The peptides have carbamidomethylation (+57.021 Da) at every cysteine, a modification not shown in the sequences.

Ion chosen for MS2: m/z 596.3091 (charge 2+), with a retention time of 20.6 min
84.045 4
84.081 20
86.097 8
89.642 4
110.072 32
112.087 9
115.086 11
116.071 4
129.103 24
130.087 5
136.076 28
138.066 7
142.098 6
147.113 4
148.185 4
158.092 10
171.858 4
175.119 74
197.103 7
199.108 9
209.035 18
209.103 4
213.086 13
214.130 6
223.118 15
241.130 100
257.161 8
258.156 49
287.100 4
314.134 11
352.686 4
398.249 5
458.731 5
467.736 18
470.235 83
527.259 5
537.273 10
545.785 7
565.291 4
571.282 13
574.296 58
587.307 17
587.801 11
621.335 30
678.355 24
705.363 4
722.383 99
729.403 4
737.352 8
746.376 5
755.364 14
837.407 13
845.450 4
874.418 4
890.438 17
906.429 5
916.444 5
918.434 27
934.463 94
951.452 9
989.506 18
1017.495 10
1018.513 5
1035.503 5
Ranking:
#1 TRPDTPSYVR (0.99)
Intensity explained: 71% | Bond coverage: 8 of 9 | Neutral mass: 1190.604 Da | Order not fixed by the main ion series: P6-S7
Labelled peaks: 112.087 immonium R-NH3; 136.076 immonium Y; 158.092 y1-NH3+; 175.119 y1+; 199.108 int. TP; 213.086 int. PD; 241.130 b2-NH3+; 257.161 y2-NH3+; 258.156 b2+; 314.134 int. PDT; 352.686 y6-H2O++; 458.731 y8-H2O++; 467.736 y8++; 470.235 b4+; 537.273 y9-NH3++; 545.785 y9++; 571.282 b5+; 587.307 precursor-H2O++; 587.801 precursor-NH3++; 621.335 y5+; 705.363 y6-NH3+; 722.383 y6+; 737.352 b7-H2O+; 755.364 b7+; 837.407 y7+; 890.438 a8+; 916.444 y8-H2O+; 918.434 b8+; 934.463 y8+; 989.506 a9+; 1017.495 b9+

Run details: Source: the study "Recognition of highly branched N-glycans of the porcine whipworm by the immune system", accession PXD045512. Taxon: Trichuris suis. The digestion used trypsin. Recorded on Q Exactive.